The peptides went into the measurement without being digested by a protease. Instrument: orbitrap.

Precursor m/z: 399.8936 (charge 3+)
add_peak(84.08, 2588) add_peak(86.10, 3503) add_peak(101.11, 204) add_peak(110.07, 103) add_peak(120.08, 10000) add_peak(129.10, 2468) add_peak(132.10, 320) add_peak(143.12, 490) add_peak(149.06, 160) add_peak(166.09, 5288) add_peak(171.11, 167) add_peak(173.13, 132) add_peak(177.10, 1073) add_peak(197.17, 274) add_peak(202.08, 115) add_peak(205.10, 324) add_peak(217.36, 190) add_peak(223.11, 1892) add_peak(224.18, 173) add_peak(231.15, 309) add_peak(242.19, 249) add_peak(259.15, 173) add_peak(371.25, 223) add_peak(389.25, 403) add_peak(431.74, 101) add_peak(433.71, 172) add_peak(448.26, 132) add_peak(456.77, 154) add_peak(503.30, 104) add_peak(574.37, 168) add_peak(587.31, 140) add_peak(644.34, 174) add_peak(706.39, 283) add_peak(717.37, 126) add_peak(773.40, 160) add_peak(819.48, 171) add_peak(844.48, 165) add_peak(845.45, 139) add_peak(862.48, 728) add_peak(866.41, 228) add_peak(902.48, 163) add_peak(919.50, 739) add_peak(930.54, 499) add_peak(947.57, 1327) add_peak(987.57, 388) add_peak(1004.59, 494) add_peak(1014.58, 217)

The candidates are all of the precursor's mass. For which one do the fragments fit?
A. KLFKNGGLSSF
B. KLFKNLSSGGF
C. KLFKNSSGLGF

Best fit: C
Matched b and y fragment ions: 3 for A, 4 for B and 6 for C.

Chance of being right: 0.99
Peaks accounted for:
y1: 166.09
y2: 223.11
b2: 242.19
b3: 389.25
b8: 862.48
b8²⁺: 431.74
y2-H2O: 205.10
b2-H2O: 224.18
b3-H2O: 371.25
b8-H2O: 844.48
b8-NH3: 845.45
b10-H2O: 1014.58
a1: 101.11
int. GL-CO: 143.12
int. GL: 171.11
int. NS: 202.08
int. LFKN: 503.30
imm K-NH3: 84.08
imm L/I: 86.10
imm F: 120.08